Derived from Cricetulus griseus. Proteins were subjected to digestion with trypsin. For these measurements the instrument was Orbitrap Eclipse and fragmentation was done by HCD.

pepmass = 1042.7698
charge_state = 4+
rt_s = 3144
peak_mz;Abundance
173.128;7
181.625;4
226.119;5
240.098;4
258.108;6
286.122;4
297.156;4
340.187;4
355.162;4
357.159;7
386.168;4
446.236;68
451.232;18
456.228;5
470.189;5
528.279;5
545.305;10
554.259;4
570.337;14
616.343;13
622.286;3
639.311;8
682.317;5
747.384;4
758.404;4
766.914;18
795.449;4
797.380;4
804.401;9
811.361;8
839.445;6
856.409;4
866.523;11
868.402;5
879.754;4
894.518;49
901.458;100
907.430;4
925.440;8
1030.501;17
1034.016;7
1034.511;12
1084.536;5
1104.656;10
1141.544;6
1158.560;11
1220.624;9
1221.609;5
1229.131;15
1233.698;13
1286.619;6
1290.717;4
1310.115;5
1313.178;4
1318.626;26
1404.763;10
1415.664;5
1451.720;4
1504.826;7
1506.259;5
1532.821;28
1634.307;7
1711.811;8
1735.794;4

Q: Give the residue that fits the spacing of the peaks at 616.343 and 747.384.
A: Here the gap is 131.041, a match for methionine (M) with its residue mass of 131.040.

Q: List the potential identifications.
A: TVNVRPQVPLEGNQPQEDAQKQPAQEQQEPGMAVPSSR (high)

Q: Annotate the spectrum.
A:
- a2, 173.128
- int PQ, 226.119
- int QE-H2O, 240.098
- int QE, 258.108
- int PGM, 286.122
- b3-H2O, 297.156
- int PLE, 340.187
- int PQE, 355.162
- int PGMA, 357.159
- int QEQ, 386.168
- y4, 446.236
- y9(2+), 451.232
- int PGMAV, 456.228
- int PQED, 470.189
- y5-NH3, 528.279
- y5, 545.305
- int PAQEQ, 554.259
- b5, 570.337
- y6, 616.343
- int PLEGNQ, 639.311
- int PAQEQQ, 682.317
- y7, 747.384
- b14-NH3(2+), 758.404
- b14(2+), 766.914
- b7, 795.449
- y8, 804.401
- y16(2+), 856.409
- a8, 866.523
- b8, 894.518
- y9, 901.458
- y10, 1030.501
- b10, 1104.656
- y21(2+), 1141.544
- y11, 1158.560
- b22-NH3(2+), 1220.624
- b22(2+), 1229.131
- b11, 1233.698
- y12, 1286.619
- b12, 1290.717
- y24-NH3(2+), 1310.115
- b24(2+), 1313.178
- y24(2+), 1318.626
- b13, 1404.763
- y13, 1415.664
- a14, 1504.826
- b14, 1532.821
- b29(2+), 1634.307
- y16, 1711.811

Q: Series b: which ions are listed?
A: b5, b7, b8, b10, b11, b12, b13, b14, b22, b24 and b29.

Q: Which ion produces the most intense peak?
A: m/z: 901.458 | Ion: y9 | Description: the last 9 residues (PGMAVPSSR), charge 1+